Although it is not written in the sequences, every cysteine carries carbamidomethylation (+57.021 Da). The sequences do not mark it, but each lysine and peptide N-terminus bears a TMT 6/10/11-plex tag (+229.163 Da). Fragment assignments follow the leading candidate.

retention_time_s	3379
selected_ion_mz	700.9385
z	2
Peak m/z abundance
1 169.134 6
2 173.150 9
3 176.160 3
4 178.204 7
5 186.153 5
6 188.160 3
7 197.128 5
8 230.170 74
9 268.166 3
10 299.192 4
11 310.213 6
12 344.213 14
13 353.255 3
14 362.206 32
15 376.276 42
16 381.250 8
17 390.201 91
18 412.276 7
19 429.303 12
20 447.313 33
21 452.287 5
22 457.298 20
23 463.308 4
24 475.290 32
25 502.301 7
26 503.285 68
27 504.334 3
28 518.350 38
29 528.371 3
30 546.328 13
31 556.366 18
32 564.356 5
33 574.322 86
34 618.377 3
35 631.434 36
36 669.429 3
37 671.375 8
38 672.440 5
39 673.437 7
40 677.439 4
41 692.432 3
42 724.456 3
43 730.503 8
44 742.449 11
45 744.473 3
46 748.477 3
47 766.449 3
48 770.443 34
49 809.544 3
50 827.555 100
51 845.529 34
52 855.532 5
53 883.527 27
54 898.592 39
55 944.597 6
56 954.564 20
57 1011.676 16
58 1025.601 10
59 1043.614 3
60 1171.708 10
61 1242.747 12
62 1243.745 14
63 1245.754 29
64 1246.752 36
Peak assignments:
169.134: int. PV-CO
197.128: int. PV
230.170: whole tag
268.166: int. APV
310.213: int. PVL
362.206: a1
376.276: y1
381.250: int. IAPV
390.201: b1
429.303: y2-H2O
447.313: y2
452.287: int. PVLAA
475.290: a2
503.285: b2
518.350: y3
546.328: a3
574.322: b3
631.434: y4
671.375: b4
692.432: p-NH3^2+
730.503: y5
742.449: a5
770.443: b5
827.555: y6
855.532: a6
883.527: b6
898.592: y7
954.564: b7
1011.676: y8
1025.601: b8
What it could be:
#1 CIAPVLAAK 99%
Formula: C58[13C]8H115N13[15N]2O15S
Intensity explained: 75%
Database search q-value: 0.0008
Observed mass: 1399.862 Da
Specificity: one end was not made by the enzyme

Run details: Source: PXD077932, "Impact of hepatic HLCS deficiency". Derived from Mus musculus. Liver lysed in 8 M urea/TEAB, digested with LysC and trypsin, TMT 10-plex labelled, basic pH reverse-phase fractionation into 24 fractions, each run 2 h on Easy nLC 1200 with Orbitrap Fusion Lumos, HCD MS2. Protease for the digest: trypsin. Instrument: Orbitrap Fusion Lumos; fragmentation: HCD.